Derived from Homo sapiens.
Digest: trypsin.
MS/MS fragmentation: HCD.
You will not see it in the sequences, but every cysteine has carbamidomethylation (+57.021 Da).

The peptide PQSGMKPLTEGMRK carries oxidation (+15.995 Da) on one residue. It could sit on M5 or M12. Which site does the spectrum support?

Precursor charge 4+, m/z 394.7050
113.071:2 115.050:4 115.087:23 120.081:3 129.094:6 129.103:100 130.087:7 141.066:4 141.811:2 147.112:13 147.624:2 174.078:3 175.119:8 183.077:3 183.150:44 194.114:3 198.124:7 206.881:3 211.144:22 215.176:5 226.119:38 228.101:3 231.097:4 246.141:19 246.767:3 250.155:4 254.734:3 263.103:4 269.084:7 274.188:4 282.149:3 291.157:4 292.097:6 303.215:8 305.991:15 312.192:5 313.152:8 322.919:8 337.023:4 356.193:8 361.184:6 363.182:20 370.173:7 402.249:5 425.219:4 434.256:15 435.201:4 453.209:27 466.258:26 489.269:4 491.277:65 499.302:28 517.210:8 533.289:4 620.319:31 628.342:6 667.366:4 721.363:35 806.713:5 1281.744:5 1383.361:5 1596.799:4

The site turns out to be M5: PQSGM(ox)KPLTEGMRK. Compatible with y4 at 491.277, y5 at 620.319 and y6 at 721.363: M5. Not compatible: M12.

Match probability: 99%
Fragment ions:
129.103: y1-H2O
130.087: y1-NH3
147.112: y1
198.124: a2
226.119: b2
246.141: y4(2+)
292.097: SGM(ox) internal
303.215: y2
312.192: PLT internal
313.152: b3
361.184: y6(2+)
370.173: b4
434.256: y3
453.209: b5-CH4SO
466.258: y8(2+)
491.277: y4
517.210: b5
620.319: y5
721.363: y6